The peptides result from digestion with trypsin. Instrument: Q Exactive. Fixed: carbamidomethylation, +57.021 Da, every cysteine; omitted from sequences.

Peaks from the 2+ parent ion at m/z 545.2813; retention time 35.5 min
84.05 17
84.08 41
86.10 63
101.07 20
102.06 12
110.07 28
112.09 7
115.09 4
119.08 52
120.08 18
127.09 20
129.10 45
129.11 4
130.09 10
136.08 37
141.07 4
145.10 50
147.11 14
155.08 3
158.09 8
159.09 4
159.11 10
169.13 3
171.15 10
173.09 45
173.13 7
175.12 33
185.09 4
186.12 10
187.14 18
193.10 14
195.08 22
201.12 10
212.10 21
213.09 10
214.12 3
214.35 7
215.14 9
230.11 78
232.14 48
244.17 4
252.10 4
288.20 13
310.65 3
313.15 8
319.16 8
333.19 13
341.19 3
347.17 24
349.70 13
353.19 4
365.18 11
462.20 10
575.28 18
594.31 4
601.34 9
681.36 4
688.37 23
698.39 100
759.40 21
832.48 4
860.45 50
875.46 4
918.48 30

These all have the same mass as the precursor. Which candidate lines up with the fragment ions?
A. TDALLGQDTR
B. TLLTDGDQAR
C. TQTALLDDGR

Answer: C

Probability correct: 0.99
Interpreted peaks:
| m/z | ion |
|---|---|
| 84.05 | imm. Q-NH3 |
| 86.10 | imm. L/I |
| 101.07 | imm. Q |
| 112.09 | imm. R-NH3 |
| 129.11 | imm. R |
| 158.09 | y1-NH3 |
| 175.12 | y1 |
| 212.10 | b2-H2O |
| 213.09 | b2-NH3 |
| 230.11 | b2 |
| 232.14 | y2 |
| 313.15 | b3-H2O |
| 347.17 | y3 |
| 462.20 | y4 |
| 575.28 | y5 |
| 688.37 | y6 |
| 759.40 | y7 |
| 860.45 | y8 |